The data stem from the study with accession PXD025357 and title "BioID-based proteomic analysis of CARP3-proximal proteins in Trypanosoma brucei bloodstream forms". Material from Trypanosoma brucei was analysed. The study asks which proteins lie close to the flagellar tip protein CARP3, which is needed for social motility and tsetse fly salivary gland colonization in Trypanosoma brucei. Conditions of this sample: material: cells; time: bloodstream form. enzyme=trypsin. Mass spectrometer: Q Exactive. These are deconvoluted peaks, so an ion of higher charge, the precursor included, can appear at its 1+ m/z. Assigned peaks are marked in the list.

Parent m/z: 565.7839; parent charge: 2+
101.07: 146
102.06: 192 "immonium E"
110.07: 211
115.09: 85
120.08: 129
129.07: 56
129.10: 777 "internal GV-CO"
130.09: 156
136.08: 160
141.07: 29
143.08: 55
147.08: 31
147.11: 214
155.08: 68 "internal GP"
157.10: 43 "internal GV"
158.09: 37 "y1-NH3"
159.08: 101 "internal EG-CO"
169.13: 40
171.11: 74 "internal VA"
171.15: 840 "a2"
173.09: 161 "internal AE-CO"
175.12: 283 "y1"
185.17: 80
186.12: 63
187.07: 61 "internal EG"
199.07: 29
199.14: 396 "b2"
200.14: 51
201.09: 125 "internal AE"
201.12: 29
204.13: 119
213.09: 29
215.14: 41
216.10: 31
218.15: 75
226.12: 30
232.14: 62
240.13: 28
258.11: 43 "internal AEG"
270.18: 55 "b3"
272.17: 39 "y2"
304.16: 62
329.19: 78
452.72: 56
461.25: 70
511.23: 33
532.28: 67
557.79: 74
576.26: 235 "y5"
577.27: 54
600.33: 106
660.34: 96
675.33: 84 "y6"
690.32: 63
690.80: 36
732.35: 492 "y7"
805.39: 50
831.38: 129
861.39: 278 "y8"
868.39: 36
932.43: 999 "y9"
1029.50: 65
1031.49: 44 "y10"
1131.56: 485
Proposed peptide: VVAEGVSC[+57.0215]GPR
Posterior probability: 0.99
Mods: carbamidomethylation on C8; Monoisotopic mass: 1129.5550 Da; Intensity explained: 61%; Bonds covered: 8 of 10; Protein match: Telomerase-associated protein, putative (Tb07.29K4.430, Q57VS9); Species: Trypanosoma brucei; Observed mass: 1129.553 Da; Residues whose order the peaks leave open: S7-G9